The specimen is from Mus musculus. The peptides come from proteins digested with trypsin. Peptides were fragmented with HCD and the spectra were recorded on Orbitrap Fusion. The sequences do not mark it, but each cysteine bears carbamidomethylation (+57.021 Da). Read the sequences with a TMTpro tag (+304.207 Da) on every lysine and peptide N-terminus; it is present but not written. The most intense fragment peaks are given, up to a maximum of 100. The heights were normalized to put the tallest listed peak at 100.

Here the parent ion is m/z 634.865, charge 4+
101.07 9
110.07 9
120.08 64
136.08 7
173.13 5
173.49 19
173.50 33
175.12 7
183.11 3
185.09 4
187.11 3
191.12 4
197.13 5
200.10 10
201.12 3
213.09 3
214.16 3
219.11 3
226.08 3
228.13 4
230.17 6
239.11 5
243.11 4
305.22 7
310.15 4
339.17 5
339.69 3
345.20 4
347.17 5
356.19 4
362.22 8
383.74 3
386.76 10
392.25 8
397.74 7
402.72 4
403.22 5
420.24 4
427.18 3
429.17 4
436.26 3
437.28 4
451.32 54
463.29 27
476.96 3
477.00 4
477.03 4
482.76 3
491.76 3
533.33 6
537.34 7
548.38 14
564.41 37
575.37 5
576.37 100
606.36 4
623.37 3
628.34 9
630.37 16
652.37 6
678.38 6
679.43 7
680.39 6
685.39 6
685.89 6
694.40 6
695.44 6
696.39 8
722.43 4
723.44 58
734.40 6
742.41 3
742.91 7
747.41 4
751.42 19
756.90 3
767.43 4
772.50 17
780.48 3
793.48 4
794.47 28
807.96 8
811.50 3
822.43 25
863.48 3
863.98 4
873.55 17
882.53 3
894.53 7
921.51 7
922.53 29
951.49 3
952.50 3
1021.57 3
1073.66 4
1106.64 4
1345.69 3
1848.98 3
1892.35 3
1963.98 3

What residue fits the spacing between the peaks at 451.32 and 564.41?
The spacing of 113.09 matches leucine or isoleucine (L/I), whose residue mass is 113.08.

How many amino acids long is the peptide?
Residue count: 18.

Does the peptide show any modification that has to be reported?
No.

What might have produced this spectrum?
- SALFAQINQGESITHALK: 0.99

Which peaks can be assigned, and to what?
101.07: imm. Q | 110.07: imm. H | 120.08: imm. F | 173.13: internal-SI-CO | 183.11: internal-SI-H2O | 191.12: internal-FA-CO | 200.10: internal-AQ | 201.12: internal-SI | 219.11: internal-FA | 228.13: internal-IN | 239.11: internal-TH | 243.11: internal-NQ | 305.22: tag ion | 310.15: internal-THA | 347.17: internal-FAQ | 356.19: internal-QIN | 386.76: y4++ | 392.25: b1 | 429.17: internal-NQGE | 437.28: y5++ | 451.32: y1 | 463.29: b2 | 537.34: y7++ | 548.38: a3 | 564.41: y2 | 576.37: b3 | 630.37: y9++ | 685.39: y10-H2O++ | 685.89: y10-NH3++ | 694.40: y10++ | 695.44: a4 | 723.44: b4 | 742.41: y11-H2O++ | 742.91: y11-NH3++ | 751.42: y11++ | 772.50: y4 | 794.47: b5 | 807.96: y12++ | 863.48: y13-NH3++ | 863.98: y13-NH3++ isotope | 873.55: y5 | 894.53: a6 | 922.53: b6 | 1073.66: y7

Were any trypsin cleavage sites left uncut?
The peptide contains none.

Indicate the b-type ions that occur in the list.
b1, b2, b3, b4, b5 and b6.

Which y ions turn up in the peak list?
y1, y2, y4, y5, y7, y9, y10, y11 and y12.

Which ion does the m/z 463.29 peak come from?
m/z 463.29 is labelled b2, which refers to the first 2 residues (SA), charge 1+.